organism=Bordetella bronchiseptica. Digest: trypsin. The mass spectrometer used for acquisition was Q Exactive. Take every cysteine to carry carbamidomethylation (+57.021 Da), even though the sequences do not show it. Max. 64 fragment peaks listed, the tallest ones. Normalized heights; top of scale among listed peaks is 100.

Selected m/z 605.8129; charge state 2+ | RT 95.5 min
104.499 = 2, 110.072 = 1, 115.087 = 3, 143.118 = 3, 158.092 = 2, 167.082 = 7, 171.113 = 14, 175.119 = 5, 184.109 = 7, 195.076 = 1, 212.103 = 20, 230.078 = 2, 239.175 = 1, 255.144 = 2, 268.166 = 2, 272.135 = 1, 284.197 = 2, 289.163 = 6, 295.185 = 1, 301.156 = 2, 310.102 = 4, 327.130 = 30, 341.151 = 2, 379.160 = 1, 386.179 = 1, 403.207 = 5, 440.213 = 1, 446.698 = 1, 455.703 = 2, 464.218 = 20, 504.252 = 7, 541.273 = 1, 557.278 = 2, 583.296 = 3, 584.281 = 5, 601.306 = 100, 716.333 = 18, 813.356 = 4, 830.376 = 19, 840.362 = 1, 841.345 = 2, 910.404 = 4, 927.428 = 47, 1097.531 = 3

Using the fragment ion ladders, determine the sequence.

With a charge of 2+, the precursor at m/z 605.8129 amounts to 1209.611 Da as a neutral molecule.

y ladder, read from the C-terminal end, beginning with water plus a proton (19.018):
y1 175.119: +156.101 = R
y? 289.163: +114.044 = tentatively N, or G + G
y? 403.207: +114.044 = N
y? 504.252: +101.045 = T
y? 601.306: +97.054 = P
y? 716.333: +115.027 = D
y? 830.376: +114.043 = N
y? 927.428: +97.052 = P
y? 1097.531: +170.103 = a gap that could be A + V, or G + L/I
What is left from the last y ion to MH+: 113.09 = L/I

Reading the b ions from the N-terminus, with a proton (1.007) as the start:
b2 171.113: +170.106 = a gap that could be A + V, or G + L/I
b3 284.197: +113.084 = L/I

b 171.113 plus y 1097.531 differs from the neutral mass plus two protons by 57.02 = G

That gives LGLPNDPTN[114.044 Da]R; these steps do not settle the rest. Any L could be I.

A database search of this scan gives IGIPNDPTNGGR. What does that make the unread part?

GG accounts for the 114.044 gap (calc. 114.043).
Whole peptide: calculated 1209.610 Da, measured 1209.611.

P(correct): 0.99
Fragment matches:
- 601.306: y6
- 927.428: y9
- 327.130: PND internal
- 464.218: y9^2
- 212.103: PN internal
- 830.376: y8
- 716.333: y7
- 171.113: b2
- 504.252: y5
- 184.109: PN-CO internal
- 289.163: y3
- 584.281: y6-NH3
- 175.119: y1
- 403.207: y4
- 910.404: y9-NH3
- 813.356: y8-NH3
- 583.296: y6-H2O
- 1097.531: y11
- 143.118: a2
- 301.156: y6^2
- 158.092: y1-NH3
- 284.197: b3
- 455.703: y9-NH3^2
- 230.078: ND internal
- 268.166: GIP internal
- 272.135: y3-NH3
- 386.179: y4-NH3
- 440.213: IPND internal